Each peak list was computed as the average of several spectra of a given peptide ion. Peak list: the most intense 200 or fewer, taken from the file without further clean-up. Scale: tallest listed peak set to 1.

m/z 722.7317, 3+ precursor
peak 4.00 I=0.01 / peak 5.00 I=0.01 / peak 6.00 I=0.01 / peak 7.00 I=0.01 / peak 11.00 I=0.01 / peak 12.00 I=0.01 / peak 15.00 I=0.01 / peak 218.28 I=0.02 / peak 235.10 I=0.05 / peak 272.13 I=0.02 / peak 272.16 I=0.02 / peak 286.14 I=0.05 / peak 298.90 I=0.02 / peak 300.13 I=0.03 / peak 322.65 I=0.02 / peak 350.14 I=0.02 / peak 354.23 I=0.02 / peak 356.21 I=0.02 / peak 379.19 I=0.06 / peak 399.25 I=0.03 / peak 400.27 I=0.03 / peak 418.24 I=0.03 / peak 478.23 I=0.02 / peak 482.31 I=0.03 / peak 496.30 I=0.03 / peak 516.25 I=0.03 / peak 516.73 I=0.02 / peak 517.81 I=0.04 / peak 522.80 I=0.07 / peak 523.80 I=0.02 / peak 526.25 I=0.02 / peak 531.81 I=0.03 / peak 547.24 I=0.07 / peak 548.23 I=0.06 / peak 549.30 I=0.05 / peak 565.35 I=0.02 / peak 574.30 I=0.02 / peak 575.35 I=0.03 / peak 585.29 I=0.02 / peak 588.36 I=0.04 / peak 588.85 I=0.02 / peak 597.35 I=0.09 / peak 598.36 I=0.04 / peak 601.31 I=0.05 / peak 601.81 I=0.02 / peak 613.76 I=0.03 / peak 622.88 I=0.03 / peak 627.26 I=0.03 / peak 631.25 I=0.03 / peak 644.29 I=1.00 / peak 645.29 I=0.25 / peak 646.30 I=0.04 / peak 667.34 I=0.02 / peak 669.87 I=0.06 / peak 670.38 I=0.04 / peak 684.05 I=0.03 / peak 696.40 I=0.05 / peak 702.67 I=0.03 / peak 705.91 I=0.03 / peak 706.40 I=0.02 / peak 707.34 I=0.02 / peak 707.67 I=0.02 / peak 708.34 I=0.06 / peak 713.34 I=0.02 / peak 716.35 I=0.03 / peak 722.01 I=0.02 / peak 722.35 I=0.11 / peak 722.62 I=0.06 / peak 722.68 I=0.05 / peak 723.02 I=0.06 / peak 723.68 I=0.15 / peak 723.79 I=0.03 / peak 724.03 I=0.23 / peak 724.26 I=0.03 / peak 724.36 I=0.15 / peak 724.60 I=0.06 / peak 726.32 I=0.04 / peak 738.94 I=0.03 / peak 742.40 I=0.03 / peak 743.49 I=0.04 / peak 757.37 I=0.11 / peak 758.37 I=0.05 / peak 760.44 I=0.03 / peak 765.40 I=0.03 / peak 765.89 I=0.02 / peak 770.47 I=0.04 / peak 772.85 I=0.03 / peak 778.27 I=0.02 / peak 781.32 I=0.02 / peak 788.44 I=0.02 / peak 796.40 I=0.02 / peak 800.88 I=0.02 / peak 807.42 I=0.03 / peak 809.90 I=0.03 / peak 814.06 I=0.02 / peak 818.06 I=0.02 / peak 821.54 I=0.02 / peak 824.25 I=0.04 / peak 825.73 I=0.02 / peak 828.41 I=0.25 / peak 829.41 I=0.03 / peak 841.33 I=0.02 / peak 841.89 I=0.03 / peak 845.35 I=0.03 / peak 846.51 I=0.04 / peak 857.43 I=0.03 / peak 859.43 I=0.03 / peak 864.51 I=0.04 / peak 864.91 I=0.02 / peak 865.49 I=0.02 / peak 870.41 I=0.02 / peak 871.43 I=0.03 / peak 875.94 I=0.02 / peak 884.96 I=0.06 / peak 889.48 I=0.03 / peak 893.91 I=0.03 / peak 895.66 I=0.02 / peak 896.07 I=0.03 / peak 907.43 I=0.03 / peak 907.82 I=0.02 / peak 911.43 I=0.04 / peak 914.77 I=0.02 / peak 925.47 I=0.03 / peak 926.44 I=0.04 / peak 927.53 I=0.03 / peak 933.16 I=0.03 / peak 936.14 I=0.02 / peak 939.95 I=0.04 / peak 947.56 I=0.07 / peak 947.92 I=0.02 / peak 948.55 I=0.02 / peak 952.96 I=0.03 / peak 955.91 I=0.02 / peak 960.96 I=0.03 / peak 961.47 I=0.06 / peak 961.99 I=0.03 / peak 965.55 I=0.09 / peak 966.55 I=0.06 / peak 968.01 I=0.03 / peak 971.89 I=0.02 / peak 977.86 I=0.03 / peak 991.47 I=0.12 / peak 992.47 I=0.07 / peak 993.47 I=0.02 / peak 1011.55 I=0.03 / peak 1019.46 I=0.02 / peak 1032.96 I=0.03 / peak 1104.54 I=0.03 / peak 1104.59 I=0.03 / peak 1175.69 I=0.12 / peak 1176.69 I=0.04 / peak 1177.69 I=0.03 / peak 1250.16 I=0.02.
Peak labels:
internal YA	235.10
y2-NH3+	272.13
y5++	322.65
y6++	379.19
b4+	399.25
b5+	496.30
y4+	547.24
b6+	597.35
b6+ 13C	598.36
y10++	601.31
y10++ 13C	601.81
y5-NH3+	627.26
y5+	644.29
y5+ 13C	645.29
y5+ 13C2	646.30
y6+	757.37
y6+ 13C	758.37
y7+	828.41
y7+ 13C	829.41
b9-H2O+	846.51
b9+	864.51
y16-NH3++	875.94
b10-H2O+	947.56
b10-H2O+ 13C	948.55
y18-H2O++	961.47
y18-NH3++	961.99
b10+	965.55
b10+ 13C	966.55
y8+	991.47
y8+ 13C	992.47
y8+ 13C2	993.47
y9+	1104.54
b12+	1175.69
b12+ 13C	1176.69
b12+ 13C2	1177.69
Possible sequences: {"LLATPTPLGTPLYAIPEENR": 0.99}
PTMs: none
Explained intensity: 44%
Residues whose order the peaks leave open: L1-T4, P7-G9, E17-R20

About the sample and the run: The sample is from Zea mays. Fragmentation was done with CID.